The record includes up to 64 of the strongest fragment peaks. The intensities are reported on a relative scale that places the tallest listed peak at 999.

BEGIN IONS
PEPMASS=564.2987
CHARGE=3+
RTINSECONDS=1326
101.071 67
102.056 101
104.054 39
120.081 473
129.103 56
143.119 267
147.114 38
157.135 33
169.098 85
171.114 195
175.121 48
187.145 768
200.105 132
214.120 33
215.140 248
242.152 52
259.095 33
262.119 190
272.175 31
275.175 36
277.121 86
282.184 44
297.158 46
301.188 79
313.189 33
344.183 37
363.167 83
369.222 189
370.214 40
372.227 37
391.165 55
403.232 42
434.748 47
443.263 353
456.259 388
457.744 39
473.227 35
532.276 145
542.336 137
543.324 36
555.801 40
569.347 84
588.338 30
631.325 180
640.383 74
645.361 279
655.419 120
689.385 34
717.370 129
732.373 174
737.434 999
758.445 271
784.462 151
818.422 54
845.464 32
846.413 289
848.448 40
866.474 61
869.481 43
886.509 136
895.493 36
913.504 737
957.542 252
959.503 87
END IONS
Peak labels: {"147.114": "y1 +K", "275.175": "y2 +Q", "443.263": "y4 +PA", "631.325": "y6 +GM", "732.373": "y7 +T", "845.464": "y8 +L", "717.370": "b6", "846.413": "b7 +E", "959.503": "b8 +L", "129.103": "y1-H2O", "818.422": "a7", "101.071": "imm. Q", "102.056": "imm. E", "104.054": "imm. M", "120.081": "imm. F"}
Candidate peptides:
- IRFNGEELTGMPAQK - highly likely, 90%
Modified residues: none | Elemental formula: C73H119N21O23S | Calculated mass: 1689.8508 Da | Intensity explained: 23% | Backbone bonds with an ion: 7 of 14 | Source protein: ABC transporter (DEACI_0431, A0A8S0WE29) | Protein positions: 58-72 | Species: Acididesulfobacillus acetoxydans | Measured neutral mass: 1689.874 Da
Apparently also in the isolation window: GGFEPALPSPR, 2+, precursor 564.30. Ions: y1 175.121, b3 262.119, y2 272.175, b4 391.165, y4 456.259, y5 569.347, y6 640.383, y7 737.434, y8 866.474

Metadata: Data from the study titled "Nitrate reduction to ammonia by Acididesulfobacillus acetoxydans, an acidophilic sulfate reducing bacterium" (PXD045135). organism=Acididesulfobacillus acetoxydans. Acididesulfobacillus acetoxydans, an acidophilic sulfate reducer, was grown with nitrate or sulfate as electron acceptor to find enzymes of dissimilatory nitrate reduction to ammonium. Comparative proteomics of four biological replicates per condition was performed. Sample conditions: strain: DSM 29876; material: cells; medium: anoxic basal medium with glycerol and yeast extract; time: mid-exponential phase; treatment: nitrate as electron acceptor (20 mM nitrate). Proteolysis was carried out with trypsin. Setup: Orbitrap Exploris 480, HCD.